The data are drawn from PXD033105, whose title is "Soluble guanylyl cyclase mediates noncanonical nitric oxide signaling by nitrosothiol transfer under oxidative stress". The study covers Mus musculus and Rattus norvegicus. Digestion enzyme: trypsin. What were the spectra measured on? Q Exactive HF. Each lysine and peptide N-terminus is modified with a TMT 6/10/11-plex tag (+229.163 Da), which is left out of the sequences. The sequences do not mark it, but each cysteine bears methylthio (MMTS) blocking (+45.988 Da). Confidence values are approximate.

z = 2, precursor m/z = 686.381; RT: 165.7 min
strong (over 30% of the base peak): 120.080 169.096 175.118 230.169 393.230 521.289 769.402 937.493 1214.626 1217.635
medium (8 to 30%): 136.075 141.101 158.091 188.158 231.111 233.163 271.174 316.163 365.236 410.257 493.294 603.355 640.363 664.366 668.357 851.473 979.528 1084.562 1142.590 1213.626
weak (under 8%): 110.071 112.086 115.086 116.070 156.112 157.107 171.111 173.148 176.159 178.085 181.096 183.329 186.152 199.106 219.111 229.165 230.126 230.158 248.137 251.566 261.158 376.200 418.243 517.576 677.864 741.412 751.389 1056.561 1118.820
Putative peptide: YQFTPAFLR (confident, 99%)
Modifications: only the fixed ones | Molecular formula: C64[13C]4H99N14[15N]O15 | Monoisotopic mass: 1370.7550 Da | Matched intensity: 74% | Cleavages seen: 7 of 8 | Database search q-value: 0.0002 | Residues the ladder does not order: P5-A6
Ions assigned:
mz,ion
112.086,R-NH3 immonium
120.080,F immonium
136.075,Y immonium
141.101,internal PA-CO
157.107,y1-H2O
158.091,y1-NH3
169.096,internal PA
171.111,internal TP-CO
175.118,y1
181.096,internal TP-H2O
199.106,internal TP
219.111,internal AF
230.169,cleaved tag
233.163,internal FL-CO
261.158,internal FL
271.174,y2-NH3
316.163,internal PAF
365.236,a1
393.230,b1
418.243,y3-NH3
493.294,a2
521.289,b2
603.355,y5
640.363,a3
668.357,b3
677.864,precursor-NH3++
741.412,a4
751.389,b4-H2O
769.402,b4
851.473,y7
937.493,b6
979.528,y8
1056.561,a7
1084.562,b7